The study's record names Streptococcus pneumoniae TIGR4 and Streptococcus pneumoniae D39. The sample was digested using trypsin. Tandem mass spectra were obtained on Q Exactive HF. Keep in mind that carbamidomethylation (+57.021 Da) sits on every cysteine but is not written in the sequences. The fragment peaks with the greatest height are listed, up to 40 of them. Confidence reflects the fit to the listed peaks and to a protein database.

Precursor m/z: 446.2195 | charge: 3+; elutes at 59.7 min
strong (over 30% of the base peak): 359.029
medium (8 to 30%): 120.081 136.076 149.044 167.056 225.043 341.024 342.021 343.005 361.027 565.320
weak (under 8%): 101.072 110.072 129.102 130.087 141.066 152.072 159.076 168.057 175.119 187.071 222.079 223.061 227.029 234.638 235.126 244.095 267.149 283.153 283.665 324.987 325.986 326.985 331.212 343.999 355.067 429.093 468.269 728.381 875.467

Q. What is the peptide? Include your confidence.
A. {"ADQFFYPHGVR": "very high"}

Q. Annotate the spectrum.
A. 101.072 is immonium Q, 110.072 is immonium H, 120.081 is immonium F, 136.076 is immonium Y, 159.076 is a2, 175.119 is y1, 187.071 is b2, 234.638 is y4(2+), 331.212 is y3, 468.269 is y4, 565.320 is y5, 728.381 is y6

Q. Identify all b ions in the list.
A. b2.

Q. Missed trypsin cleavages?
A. The peptide contains none.

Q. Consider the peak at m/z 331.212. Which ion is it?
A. Identity of m/z 331.212: y3 - the last 3 residues (GVR), charge 1+.

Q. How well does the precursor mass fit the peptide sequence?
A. Since the calculated m/z is 446.2193, the error works out to +0.5 ppm.